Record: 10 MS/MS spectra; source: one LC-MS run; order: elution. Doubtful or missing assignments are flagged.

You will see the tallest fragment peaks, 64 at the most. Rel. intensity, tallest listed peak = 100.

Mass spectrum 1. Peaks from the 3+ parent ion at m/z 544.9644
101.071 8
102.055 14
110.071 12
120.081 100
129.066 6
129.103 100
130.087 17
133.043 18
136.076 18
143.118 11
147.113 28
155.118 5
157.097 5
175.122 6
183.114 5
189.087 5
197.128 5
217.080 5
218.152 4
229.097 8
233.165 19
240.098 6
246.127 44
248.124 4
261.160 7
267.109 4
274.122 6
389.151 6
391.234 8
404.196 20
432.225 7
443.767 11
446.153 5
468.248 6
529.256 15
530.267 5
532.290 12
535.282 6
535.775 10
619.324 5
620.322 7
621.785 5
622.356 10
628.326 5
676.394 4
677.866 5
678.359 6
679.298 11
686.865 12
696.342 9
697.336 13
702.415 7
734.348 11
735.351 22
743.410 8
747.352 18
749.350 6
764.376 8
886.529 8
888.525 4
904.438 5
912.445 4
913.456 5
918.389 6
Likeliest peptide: FLEHAFSVDKQIAK
Match confidence: 90%
Runners-up: -
Error: +2.6 ppm
Specificity: one end was not made by the enzyme
Residues whose order the peaks leave open: E3-F6, S7-V8, D9-I12
Peak assignments:
* 101.071 = Q immonium
* 102.055 = E immonium
* 110.071 = H immonium
* 120.081 = F immonium
* 129.103 = y1-H2O
* 130.087 = y1-NH3
* 147.113 = y1
* 218.152 = y2
* 233.165 = a2
* 261.160 = b2
* 677.866 = y12-H2O²⁺
* 678.359 = y12-NH3²⁺
* 686.865 = y12²⁺
* 702.415 = y6
* 743.410 = y13²⁺
* 888.525 = y8
* 913.456 = b8-H2O

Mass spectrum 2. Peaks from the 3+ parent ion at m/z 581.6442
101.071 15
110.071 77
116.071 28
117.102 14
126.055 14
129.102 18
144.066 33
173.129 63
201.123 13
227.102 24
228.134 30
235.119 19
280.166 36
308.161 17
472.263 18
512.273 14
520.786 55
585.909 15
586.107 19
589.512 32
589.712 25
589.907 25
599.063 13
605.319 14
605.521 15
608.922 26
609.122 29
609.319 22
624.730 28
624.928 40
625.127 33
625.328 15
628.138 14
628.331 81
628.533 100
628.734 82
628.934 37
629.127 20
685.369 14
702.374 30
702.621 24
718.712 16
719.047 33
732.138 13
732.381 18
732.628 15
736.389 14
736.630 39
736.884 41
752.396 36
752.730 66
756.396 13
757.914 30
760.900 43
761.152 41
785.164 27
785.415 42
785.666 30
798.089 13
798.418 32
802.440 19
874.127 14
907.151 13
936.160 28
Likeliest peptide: VQVEENKILQISGER via the M+1 peak
Match confidence: 20%
Runners-up: VQVEEN[Deamidated]KILQISGER 10%
Peak assignments, assuming the first:
* 101.071 = Q immonium
* 228.134 = b2
* 757.914 = y13²⁺
* 785.415 = y7-NH3
* 802.440 = y7

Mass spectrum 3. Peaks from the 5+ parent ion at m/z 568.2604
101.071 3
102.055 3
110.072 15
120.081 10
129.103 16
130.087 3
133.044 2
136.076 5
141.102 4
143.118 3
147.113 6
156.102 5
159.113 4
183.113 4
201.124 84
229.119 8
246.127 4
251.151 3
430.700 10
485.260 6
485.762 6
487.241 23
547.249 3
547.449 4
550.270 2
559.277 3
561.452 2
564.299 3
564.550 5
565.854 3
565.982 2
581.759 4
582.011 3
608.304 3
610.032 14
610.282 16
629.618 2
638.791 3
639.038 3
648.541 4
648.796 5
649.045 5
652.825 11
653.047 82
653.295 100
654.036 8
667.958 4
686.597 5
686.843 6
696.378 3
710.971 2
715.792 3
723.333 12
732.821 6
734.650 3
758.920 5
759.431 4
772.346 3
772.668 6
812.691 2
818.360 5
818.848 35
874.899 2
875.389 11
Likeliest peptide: DIGDIN[Deamidated]RTNERDEGYDLHDEANFK
Match confidence: 20%
Runners-up: DIGDINRTN[Deamidated]ERDEGYDLHDEANFK 15%; DIGDINRTNERDEGYDLHDEANFK via the M+1 peak 5%
Peak assignments, assuming the first:
* 102.055 = E immonium
* 110.072 = H immonium
* 120.081 = F immonium
* 129.103 = y1-H2O
* 130.087 = y1-NH3
* 136.076 = Y immonium
* 147.113 = y1
* 201.124 = a2
* 229.119 = b2
* 430.700 = y7²⁺
* 487.241 = y8²⁺
* 608.304 = y5
* 723.333 = y6
* 875.389 = b15²⁺

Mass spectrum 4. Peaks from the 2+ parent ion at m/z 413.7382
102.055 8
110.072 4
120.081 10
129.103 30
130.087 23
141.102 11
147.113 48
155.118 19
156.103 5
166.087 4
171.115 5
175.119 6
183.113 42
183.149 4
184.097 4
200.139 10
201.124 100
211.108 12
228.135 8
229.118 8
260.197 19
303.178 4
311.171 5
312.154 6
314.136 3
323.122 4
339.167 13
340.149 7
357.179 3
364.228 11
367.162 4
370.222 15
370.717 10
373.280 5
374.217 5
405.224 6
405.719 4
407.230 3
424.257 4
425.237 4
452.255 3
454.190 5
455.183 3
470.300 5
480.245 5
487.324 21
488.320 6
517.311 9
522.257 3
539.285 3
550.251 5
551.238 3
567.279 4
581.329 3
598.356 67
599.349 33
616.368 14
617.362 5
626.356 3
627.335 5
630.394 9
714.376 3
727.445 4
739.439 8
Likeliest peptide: DIE[Dehydrated]NLIK
Match confidence: 50%
Runners-up: D[Dehydrated]IENLIK 35%
The site of the modification is ambiguous.
Peak assignments, assuming the first:
* 129.103 = y1-H2O
* 130.087 = y1-NH3
* 147.113 = y1
* 200.139 = NL-CO internal
* 201.124 = a2
* 211.108 = b2-H2O
* 228.135 = NL internal
* 229.118 = b2
* 260.197 = y2
* 312.154 = a3
* 339.167 = IE[Dehydrated]N internal
* 340.149 = b3
* 373.280 = y3
* 405.224 = prec-NH3²⁺
* 454.190 = b4
* 470.300 = y4-NH3
* 487.324 = y4
* 539.285 = a5
* 550.251 = b5-NH3
* 567.279 = b5
* 581.329 = y5-NH3
* 598.356 = y5

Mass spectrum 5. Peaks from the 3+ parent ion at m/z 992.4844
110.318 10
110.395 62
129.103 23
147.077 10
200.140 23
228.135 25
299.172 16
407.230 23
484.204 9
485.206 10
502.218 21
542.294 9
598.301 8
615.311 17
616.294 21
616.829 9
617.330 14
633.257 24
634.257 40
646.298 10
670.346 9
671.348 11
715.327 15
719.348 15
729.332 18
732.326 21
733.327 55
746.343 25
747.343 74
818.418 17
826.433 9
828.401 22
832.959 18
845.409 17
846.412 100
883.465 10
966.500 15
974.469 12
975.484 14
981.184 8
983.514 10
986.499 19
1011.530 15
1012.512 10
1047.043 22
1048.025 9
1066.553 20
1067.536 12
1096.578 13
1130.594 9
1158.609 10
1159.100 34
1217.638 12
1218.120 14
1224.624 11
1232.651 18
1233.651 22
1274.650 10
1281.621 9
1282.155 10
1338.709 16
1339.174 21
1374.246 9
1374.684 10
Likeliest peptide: NLAN[Deamidated]NMGQSLNAGN[Deamidated]AASLPGKC[Carbamidomethyl]GVNIPYK
Match confidence: 30%
Runners-up: NLAN[Deamidated]NMGQSLN[Deamidated]AGNAASLPGKC[Carbamidomethyl]GVNIPYK 25%; NLANN[Deamidated]MGQSLNAGN[Deamidated]AASLPGKC[Carbamidomethyl]GVNIPYK 10%; NLANN[Deamidated]MGQSLN[Deamidated]AGNAASLPGKC[Carbamidomethyl]GVNIPYK 10%
The site of the modification is ambiguous.
Peak assignments, assuming the first:
* 129.103 = y1-H2O
* 147.077 = y2-NH3²⁺
* 200.140 = a2
* 228.135 = b2
* 299.172 = b3
* 407.230 = y3
* 616.829 = y11²⁺
* 617.330 = y5-NH3
* 966.500 = y19²⁺
* 986.499 = prec-H2O³⁺
* 1066.553 = y21²⁺
* 1130.594 = y22²⁺
* 1159.100 = y23²⁺
* 1224.624 = y24²⁺
* 1232.651 = y11
* 1233.651 = y11 iso1
* 1281.621 = y25²⁺
* 1339.174 = y26²⁺
* 1374.684 = y27²⁺

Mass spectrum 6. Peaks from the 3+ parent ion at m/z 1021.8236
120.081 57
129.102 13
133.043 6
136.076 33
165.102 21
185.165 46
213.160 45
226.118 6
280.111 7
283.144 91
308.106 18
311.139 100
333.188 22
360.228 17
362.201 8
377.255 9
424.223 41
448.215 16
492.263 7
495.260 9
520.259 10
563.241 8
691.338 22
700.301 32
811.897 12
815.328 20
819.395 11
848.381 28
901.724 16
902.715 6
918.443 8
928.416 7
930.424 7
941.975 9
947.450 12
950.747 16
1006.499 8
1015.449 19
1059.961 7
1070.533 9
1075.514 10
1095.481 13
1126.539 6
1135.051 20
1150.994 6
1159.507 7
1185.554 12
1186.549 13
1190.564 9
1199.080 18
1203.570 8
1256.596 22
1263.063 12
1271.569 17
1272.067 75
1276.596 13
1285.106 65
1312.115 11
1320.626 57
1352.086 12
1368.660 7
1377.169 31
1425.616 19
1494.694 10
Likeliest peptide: FYLAGN[Deamidated]QEQEFLKYQQQQQGGSQSQK
Match confidence: 95%
Runners-up: -
Error: +3.9 ppm
Residues whose order the peaks leave open: F1-Y2, F11-L12, Y14-Q15, G20-Q23, S24-K26
Peak assignments:
* 120.081 = F immonium
* 129.102 = y1-H2O
* 136.076 = Y immonium
* 283.144 = a2
* 311.139 = b2
* 362.201 = y3
* 424.223 = b3
* 495.260 = b4
* 691.338 = y7
* 811.897 = y14²⁺
* 819.395 = y8
* 918.443 = y24³⁺
* 930.424 = y9-NH3
* 941.975 = y16²⁺
* 947.450 = y9
* 1006.499 = y17²⁺
* 1070.533 = y18²⁺
* 1075.514 = y10
* 1126.539 = y19-NH3²⁺
* 1135.051 = y19²⁺
* 1185.554 = y11-H2O
* 1186.549 = y11-NH3
* 1190.564 = y20-NH3²⁺
* 1199.080 = y20²⁺
* 1203.570 = y11
* 1256.596 = y21²⁺
* 1276.596 = y22-NH3²⁺
* 1285.106 = y22²⁺
* 1312.115 = y23-NH3²⁺
* 1320.626 = y23²⁺
* 1368.660 = y24-NH3²⁺
* 1377.169 = y24²⁺
* 1494.694 = y13

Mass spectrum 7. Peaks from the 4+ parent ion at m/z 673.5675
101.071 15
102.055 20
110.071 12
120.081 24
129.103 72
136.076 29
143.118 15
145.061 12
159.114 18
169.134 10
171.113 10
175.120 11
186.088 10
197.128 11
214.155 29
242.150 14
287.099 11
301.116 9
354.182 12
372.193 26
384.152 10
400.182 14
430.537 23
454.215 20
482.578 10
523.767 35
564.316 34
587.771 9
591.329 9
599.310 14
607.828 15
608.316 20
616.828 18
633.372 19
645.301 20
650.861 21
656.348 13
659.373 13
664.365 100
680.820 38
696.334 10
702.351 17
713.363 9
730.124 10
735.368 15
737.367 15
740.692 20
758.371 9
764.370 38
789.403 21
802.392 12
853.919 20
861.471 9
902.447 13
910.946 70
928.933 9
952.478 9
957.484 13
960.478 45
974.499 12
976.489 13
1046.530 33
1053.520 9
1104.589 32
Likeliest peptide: GGN[Deamidated]GIADGQ[Deamidated]VNETNLREAMEAVC[Carbamidomethyl]KR
Match confidence: 65%
Runners-up: GGN[Deamidated]GIADGQVNETNLREAMEAVC[Carbamidomethyl]KR via the M+1 peak 20%
Either deamidation, or the instrument picked a heavier isotope.
Peak assignments, assuming the first:
* 102.055 = E immonium
* 175.120 = y1
* 287.099 = b4
* 400.182 = b5
* 789.403 = y13²⁺
* 802.392 = y21³⁺
* 853.919 = y14²⁺
* 910.946 = y15²⁺
* 960.478 = y16²⁺
* 1053.520 = y18²⁺

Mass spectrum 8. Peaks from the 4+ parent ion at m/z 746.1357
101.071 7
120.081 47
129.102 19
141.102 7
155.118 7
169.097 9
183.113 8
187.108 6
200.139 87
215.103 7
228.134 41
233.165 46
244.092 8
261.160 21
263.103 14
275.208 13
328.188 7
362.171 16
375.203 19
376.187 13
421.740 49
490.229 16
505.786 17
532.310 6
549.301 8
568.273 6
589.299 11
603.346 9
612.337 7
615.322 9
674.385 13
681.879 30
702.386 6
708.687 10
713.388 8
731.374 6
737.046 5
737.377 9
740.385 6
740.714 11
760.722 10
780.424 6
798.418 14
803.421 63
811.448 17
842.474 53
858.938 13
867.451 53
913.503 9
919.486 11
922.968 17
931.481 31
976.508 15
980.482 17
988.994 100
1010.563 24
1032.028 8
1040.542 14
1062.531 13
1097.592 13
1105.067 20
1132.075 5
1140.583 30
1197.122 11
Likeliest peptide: ITSPQFSSAVVSHRTLSNDHLHFTNGK via the M+1 peak
Match confidence: 35%
Runners-up: ITSPQFSSAVVSHRTLSNDHLHFTN[Deamidated]GK 15%; ITSPQFSSAVVSHRTLSN[Deamidated]DHLHFTNGK 5%
Peak assignments, assuming the first:
* 101.071 = Q immonium
* 120.081 = F immonium
* 129.102 = y1-H2O
* 187.108 = y2-NH3
* 740.385 = b14-H2O²⁺
* 740.714 = y20³⁺
* 798.418 = y7-H2O

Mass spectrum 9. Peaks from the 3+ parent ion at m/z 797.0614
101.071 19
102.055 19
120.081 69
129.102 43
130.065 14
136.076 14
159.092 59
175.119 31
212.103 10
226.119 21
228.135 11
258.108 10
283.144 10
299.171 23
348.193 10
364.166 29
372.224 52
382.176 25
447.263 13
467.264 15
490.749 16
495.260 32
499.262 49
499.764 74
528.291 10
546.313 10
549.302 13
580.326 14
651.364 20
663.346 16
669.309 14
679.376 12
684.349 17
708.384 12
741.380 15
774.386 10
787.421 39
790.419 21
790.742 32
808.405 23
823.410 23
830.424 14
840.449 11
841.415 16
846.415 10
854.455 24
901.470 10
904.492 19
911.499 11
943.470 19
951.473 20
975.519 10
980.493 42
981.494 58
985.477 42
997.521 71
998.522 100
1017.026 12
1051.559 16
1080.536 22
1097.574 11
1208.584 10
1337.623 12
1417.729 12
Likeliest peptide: RFYLAGN[Deamidated]QEQEFLQYQPQK via the M+1 peak
Match confidence: 90%
Runners-up: -
Residues whose order the peaks leave open: R1-L4, E9-Q10, L13-Q14, Y15-Q16, P17-K19
Peak assignments:
* 101.071 = Q immonium
* 102.055 = E immonium
* 120.081 = F immonium
* 129.102 = y1-H2O
* 136.076 = Y immonium
* 348.193 = YLA internal
* 372.224 = y3
* 495.260 = FYLA internal
* 580.326 = b4
* 651.364 = b5
* 663.346 = y5
* 669.309 = b11²⁺
* 708.384 = b6
* 774.386 = y6-NH3
* 823.410 = b7
* 904.492 = y7
* 951.473 = b8
* 1051.559 = y8
* 1208.584 = b10
* 1337.623 = b11

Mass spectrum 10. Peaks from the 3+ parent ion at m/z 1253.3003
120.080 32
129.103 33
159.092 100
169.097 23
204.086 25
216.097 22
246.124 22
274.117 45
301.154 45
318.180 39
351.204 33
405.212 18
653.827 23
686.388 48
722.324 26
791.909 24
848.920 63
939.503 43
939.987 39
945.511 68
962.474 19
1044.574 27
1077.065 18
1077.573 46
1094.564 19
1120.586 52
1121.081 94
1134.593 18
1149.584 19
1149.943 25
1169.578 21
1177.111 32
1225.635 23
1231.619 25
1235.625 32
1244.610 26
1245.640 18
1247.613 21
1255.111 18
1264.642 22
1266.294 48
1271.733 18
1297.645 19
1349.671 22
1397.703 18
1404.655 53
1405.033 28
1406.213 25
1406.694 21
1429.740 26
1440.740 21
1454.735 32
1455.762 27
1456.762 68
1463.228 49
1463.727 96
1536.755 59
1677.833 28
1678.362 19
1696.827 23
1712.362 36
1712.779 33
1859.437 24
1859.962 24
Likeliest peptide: LRHNIGQTSSPDIYNPQAGSVTTATSLDFPALSWL
Match confidence: 90%
Runners-up: -
Error: +1.1 ppm
Specificity: one end was not made by the enzyme
Residues whose order the peaks leave open: L1-S10, P11-D12, I13-Y14, P16-A24, T25-D28, P30-L32, W34-L35
Peak assignments:
* 120.080 = F immonium
* 159.092 = W immonium
* 216.097 = AGS internal
* 318.180 = y2
* 405.212 = y3
* 653.827 = b12²⁺
* 686.388 = y6
* 791.909 = b14²⁺
* 848.920 = b15²⁺
* 1094.564 = b10
* 1231.619 = y11-H2O
* 1247.613 = prec-NH3³⁺
* 1255.111 = b24²⁺
* 1454.735 = b28-NH3²⁺
* 1463.228 = b28²⁺
* 1463.727 = b28²⁺ iso1
* 1536.755 = b29²⁺
* 1696.827 = b15
* 1712.362 = b33-NH3²⁺

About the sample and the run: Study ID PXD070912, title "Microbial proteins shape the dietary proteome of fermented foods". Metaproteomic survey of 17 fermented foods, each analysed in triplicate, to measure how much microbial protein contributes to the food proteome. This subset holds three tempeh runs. Enzyme: trypsin. Recorded with HCD fragmentation (instrument: Orbitrap Exploris 480).